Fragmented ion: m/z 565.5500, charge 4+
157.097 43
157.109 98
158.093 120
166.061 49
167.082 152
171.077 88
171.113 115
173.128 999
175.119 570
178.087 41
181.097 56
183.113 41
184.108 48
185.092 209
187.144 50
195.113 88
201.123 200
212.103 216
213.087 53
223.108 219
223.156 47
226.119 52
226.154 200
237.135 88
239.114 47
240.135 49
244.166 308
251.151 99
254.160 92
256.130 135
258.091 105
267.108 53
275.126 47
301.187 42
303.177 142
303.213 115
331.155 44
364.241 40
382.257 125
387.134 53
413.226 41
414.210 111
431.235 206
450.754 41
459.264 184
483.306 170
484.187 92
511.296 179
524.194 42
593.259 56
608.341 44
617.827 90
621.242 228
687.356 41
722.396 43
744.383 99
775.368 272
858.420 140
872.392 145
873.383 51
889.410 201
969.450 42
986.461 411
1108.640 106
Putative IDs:
#1 RPKEPNSTILHPNGGTEQGAR, probability 90%
Formula: C94H155N33O32
Calculated mass: 2258.1516 Da
Explained intensity: 36%
From protein: Plasma membrane ascorbate-dependent reductase CYBRD1 (CYBRD1, Q53TN4)
Location: 226-246
Order not shown by the fragments: R1-P2, P5-N6, S7-H11, G14-E17, G19-A20
Annotated peaks:
y1-H2O 157.11
y1-NH3 158.09
y1 175.12
b2-NH3 237.14
b2 254.16
y3 303.18
b3-H2O 364.24
b3 382.26
y4-H2O 413.23
y4-NH3 414.21
y4 431.24
a4 483.31
b4 511.30
b6 722.40
y8 775.37
y9-NH3 872.39
y9 889.41
y10 986.46

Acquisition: The sample derives from Homo sapiens. Sample details: material: urinary exosomes. Protein cleavage by trypsin. Fragmented by HCD.